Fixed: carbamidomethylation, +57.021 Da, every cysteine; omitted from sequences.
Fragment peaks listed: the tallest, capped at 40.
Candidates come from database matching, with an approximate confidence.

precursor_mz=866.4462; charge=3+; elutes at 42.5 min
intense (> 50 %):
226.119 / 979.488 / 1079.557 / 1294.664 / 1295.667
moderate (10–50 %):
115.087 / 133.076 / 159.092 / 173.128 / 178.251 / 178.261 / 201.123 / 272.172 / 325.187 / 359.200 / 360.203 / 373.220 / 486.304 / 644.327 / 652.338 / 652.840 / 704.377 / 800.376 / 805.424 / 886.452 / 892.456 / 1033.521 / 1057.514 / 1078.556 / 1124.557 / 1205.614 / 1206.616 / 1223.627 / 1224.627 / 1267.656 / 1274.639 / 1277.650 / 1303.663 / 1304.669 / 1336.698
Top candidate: SLTENLIDHTVAPQVSSTSMITPR, probability 99%
Elemental formula: C110H185N31O39S
Backbone bonds with an ion: 14 of 23
Species: Homo sapiens
Precursor neutral mass: 2596.317 Da
Residues the ladder does not order: S1-L2, T3-D8, H9-T10, S19-M20, P23-R24
Interpreted peaks: 1295.667 is b12 isotope, 979.488 is y9, 1294.664 is b12, 226.119 is internal PQ, 1079.557 is y10 isotope, 173.128 is a2, 1078.556 is y10, 892.456 is y8, 1304.669 is y12 isotope, 704.377 is y6, 652.840 is y12^2 isotope, 201.123 is b2, 886.452 is b8, 1206.616 is y11, 325.187 is internal PQV, 373.220 is y3, 1303.663 is y12, 652.338 is y12^2, 272.172 is y2, 1223.627 is b11, 805.424 is y7, 1205.614 is b11-H2O, 1124.557 is b10, 486.304 is y4

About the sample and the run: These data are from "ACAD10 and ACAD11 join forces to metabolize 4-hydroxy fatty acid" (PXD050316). The sample analysed here came from Homo sapiens. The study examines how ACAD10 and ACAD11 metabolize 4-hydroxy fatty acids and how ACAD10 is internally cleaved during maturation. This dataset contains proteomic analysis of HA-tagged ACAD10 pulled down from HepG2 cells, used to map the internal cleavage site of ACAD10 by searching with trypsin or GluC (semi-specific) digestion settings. Conditions of this sample: material: cell lysate affinity pull-down; extract: anti-HA pull-down. The proteins were cleaved with trypsin. Mass spectrometer Orbitrap Fusion Lumos, fragmentation HCD.